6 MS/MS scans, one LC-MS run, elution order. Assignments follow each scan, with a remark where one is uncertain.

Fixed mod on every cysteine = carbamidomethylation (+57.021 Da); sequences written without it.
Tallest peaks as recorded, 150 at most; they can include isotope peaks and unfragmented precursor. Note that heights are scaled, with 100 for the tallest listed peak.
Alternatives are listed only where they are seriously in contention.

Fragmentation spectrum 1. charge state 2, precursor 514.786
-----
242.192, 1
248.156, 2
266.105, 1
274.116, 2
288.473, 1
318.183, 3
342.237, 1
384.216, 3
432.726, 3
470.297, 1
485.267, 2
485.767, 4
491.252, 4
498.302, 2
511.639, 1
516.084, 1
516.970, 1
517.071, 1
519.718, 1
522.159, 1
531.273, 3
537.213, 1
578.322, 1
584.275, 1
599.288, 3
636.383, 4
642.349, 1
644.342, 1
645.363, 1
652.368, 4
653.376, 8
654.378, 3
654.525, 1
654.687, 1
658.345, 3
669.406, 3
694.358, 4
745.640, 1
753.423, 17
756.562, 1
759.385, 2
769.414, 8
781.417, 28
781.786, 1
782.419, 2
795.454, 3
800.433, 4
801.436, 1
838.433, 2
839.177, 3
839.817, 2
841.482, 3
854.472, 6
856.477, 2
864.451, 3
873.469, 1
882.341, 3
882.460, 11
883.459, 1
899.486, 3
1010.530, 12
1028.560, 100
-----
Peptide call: RLDLPGETK (0.70); or something unlisted (0.30)
Peak labels:
248.156 → y2
531.273 → y5
759.385 → y7
498.302 → b4
652.368 → b6
781.417 → b7
882.460 → b8
854.472 → y8-18
578.322 → b5-17
318.183 → b6-17(2+)
864.451 → b8-18
432.726 → b8-18(2+)
242.192 → a2
753.423 → a7
1028.560 → precursor
782.419 → b7 iso1
883.459 → b8 iso1

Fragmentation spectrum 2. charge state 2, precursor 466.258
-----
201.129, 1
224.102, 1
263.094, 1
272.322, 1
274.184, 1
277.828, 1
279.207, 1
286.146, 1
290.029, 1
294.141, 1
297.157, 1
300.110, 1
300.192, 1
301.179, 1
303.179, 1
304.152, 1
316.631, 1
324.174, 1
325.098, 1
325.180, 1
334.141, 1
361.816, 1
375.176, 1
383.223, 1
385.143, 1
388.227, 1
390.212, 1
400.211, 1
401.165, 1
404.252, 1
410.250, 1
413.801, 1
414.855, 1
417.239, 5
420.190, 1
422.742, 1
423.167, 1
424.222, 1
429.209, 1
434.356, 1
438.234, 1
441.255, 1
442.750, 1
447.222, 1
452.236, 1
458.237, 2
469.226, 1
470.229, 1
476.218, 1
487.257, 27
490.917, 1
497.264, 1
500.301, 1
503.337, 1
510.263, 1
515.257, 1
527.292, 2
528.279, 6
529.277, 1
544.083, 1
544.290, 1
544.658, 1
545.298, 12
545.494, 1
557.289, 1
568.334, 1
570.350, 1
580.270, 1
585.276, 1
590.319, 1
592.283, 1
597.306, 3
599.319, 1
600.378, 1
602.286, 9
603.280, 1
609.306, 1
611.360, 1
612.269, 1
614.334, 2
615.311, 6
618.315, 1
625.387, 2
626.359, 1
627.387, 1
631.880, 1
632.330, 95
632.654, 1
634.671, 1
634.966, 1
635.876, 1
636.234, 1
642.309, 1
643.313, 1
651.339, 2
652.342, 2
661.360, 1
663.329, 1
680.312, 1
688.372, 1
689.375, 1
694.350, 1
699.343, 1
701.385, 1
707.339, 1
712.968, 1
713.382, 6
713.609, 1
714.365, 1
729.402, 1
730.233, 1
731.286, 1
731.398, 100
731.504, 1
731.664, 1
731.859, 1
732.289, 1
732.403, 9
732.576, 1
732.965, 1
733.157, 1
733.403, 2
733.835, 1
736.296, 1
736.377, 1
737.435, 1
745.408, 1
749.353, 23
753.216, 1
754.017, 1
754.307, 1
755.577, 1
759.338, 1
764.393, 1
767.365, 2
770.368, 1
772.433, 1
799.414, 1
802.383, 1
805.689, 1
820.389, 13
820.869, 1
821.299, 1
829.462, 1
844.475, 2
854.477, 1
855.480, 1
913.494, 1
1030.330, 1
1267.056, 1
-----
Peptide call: SLVSQIER (0.98)
Molecular formula: C39H70N12O14; Calculated monoisotopic mass: 930.5134 Da; Intensity explained: 59%; Backbone bonds with an ion: 5 of 7; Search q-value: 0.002
Peak labels:
417.239 → y3
545.298 → y4
632.330 → y5
731.398 → y6
844.475 → y7
422.742 → y7(2+)
300.192 → b3
286.146 → y2-18
400.211 → y3-17
527.292 → y4-18
528.279 → y4-17
615.311 → y5-17
713.382 → y6-18
714.365 → y6-17
497.264 → b5-18

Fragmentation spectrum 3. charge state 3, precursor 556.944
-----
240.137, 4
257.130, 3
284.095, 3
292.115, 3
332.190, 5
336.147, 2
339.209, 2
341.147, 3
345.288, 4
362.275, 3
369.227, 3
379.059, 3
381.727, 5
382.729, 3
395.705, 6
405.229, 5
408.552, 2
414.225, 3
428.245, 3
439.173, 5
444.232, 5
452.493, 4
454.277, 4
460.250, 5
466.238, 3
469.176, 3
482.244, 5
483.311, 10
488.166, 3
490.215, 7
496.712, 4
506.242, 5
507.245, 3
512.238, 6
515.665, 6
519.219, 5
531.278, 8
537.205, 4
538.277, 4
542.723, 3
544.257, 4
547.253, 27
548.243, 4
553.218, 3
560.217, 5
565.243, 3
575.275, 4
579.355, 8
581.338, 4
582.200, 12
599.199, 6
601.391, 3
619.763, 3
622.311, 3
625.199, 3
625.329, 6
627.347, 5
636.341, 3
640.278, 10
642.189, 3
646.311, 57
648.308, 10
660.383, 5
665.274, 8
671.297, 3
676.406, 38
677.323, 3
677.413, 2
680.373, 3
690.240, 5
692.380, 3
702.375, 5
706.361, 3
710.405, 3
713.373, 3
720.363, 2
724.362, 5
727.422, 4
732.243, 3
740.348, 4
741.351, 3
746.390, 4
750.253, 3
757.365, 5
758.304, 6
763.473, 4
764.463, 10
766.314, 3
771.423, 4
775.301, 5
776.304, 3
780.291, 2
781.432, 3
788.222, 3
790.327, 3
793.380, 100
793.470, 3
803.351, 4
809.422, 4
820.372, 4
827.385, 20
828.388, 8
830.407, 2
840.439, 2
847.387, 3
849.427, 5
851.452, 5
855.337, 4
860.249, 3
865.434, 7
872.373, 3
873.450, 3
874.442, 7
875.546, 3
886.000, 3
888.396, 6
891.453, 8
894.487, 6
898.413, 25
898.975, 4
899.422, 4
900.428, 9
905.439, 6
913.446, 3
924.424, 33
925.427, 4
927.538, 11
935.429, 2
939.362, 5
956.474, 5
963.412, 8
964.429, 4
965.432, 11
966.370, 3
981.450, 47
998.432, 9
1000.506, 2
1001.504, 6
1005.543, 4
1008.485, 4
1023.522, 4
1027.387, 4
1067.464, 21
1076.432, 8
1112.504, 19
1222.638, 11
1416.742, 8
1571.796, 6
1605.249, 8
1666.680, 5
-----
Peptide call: no reliable match
Seems to contain ions of: MGMFDANAQK (2+), giving y4 460.250, y6 646.311, y7 793.380, y8 924.424, y9 981.450

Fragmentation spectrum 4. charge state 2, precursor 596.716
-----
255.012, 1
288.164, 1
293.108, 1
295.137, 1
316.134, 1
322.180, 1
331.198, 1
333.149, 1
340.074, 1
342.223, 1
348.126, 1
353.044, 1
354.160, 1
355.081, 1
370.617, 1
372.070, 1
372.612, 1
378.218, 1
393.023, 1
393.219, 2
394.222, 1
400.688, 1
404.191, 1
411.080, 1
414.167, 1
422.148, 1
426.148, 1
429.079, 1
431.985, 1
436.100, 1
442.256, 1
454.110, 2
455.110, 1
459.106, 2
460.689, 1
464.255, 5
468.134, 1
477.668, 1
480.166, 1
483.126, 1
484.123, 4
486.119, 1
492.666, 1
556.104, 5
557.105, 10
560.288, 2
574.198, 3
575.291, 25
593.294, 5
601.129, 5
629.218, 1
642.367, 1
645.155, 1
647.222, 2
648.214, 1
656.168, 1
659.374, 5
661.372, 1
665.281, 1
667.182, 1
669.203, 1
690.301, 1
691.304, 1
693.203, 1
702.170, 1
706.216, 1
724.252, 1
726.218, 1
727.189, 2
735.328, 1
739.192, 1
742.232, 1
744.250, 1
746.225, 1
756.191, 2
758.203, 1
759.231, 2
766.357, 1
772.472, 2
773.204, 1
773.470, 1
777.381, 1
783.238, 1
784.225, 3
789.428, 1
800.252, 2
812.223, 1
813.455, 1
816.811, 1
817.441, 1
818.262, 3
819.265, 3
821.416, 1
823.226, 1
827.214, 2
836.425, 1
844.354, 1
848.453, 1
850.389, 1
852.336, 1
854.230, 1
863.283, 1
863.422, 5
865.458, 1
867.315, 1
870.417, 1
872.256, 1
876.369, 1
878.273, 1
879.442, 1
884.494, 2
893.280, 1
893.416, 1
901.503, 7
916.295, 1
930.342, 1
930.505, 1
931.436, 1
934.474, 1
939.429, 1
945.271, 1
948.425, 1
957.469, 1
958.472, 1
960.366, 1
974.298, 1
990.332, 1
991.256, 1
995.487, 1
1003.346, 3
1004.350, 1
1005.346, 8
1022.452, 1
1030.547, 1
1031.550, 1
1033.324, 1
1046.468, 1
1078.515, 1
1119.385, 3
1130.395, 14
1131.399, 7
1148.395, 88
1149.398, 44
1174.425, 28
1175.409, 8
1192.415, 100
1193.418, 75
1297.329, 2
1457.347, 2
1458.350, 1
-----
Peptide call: unidentified

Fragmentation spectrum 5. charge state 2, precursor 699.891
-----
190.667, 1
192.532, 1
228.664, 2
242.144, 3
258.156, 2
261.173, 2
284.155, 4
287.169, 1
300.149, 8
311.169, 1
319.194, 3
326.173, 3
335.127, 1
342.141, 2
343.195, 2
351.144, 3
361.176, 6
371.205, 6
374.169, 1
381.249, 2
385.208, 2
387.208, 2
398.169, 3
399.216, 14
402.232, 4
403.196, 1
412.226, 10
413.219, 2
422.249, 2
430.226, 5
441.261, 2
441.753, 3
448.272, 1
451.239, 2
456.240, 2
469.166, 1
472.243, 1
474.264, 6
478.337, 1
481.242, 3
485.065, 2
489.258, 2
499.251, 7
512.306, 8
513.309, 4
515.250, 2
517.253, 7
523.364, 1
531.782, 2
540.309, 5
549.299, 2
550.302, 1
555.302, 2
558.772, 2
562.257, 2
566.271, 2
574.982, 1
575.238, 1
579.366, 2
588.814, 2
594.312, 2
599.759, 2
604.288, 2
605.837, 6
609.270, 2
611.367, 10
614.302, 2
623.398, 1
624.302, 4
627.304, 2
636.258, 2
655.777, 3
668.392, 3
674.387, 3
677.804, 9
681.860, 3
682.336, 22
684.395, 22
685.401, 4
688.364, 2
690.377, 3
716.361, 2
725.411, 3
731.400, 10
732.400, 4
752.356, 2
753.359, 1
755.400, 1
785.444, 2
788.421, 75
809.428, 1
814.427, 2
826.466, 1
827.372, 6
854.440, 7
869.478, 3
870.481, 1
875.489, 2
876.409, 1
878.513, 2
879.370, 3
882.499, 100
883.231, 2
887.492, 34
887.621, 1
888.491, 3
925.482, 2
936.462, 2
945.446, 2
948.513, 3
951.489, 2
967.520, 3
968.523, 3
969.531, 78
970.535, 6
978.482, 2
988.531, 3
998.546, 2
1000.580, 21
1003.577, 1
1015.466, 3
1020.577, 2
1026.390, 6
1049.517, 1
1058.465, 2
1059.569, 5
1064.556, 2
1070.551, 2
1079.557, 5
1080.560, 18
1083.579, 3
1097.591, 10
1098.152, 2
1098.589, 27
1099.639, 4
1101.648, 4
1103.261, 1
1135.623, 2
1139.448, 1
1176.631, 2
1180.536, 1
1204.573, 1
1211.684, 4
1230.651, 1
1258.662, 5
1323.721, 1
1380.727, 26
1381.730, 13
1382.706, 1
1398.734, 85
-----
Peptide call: DAIVLVGGTQQAVK (0.90)
Molecular formula: C61H107N17O20; Calculated monoisotopic mass: 1397.7878 Da; Intensity explained: 23%; Backbone bonds with an ion: 7 of 13; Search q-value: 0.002
Peak labels:
674.387 → y6
731.400 → y7
788.421 → y8
887.492 → y9
1000.580 → y10
1099.639 → y11
300.149 → b3
399.216 → b4
512.306 → b5
611.367 → b6
668.392 → b7
725.411 → b8
826.466 → b9
869.478 → y9-18
1064.556 → b11-18
1135.623 → b12-18
513.309 → b5 iso1
732.400 → y7 iso1
870.481 → y9-18 iso1
888.491 → y9 iso1

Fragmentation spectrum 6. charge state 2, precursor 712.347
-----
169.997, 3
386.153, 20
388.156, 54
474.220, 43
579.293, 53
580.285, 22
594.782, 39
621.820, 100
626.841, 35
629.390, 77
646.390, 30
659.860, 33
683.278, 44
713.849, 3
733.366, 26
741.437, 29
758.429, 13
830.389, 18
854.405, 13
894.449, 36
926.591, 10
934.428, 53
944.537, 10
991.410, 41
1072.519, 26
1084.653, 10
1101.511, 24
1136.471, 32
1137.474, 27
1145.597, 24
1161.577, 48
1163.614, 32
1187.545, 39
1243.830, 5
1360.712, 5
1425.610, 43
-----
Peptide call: DFGCSVELIDLR (0.80); or something unlisted (0.20)
Peak labels:
629.390 → y5
758.429 → y6
944.537 → y8
1161.577 → y10
1136.471 → b10
1137.474 → b10 iso1

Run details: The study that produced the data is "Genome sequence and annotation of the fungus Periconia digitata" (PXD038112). This one is from Periconia digitata. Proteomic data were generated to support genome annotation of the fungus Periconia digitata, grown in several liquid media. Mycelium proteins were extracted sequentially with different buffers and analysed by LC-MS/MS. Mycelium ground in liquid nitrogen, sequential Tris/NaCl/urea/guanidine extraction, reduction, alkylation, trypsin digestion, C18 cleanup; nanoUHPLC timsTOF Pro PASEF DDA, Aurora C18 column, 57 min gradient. The sample: strain: Y3 (CNCM I-4278); material: mycelium. The protease here was trypsin. The instrument in this experiment was timsTOF Pro.